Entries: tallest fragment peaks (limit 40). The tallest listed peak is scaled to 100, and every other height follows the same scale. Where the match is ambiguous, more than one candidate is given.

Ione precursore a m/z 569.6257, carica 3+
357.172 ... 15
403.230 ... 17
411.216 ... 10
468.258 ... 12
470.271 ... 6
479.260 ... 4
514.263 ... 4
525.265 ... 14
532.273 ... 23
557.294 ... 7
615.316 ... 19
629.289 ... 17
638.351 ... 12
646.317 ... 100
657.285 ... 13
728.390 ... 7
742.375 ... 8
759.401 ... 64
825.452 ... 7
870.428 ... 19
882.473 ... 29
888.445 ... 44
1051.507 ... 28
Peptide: VQELSVYEINELDR
Certainty: very high, 99%
Other candidates: none
PTMs: none
Molecular formula: C74H119N19O27
Matched intensity: 72%
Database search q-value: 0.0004
Residues whose order the peaks leave open: V1-S5, L12-R14
Fragment matches: y3 = 403.230 | y4-H2O = 514.263 | y4 = 532.273 | b5 = 557.294 | y5-NH3 = 629.289 | b6-H2O = 638.351 | y5 = 646.317 | y6-NH3 = 742.375 | y6 = 759.401 | y7-H2O = 870.428 | y7 = 888.445 | y8 = 1051.507

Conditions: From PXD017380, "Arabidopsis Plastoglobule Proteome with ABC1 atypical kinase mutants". Organism(s): Arabidopsis thaliana. Conditions of this sample: strain: Col-0; time: 2.5 weeks growth; medium: soil, 16 hour photoperiod. Proteins were cut into peptides with trypsin. What were the spectra measured on? Q Exactive.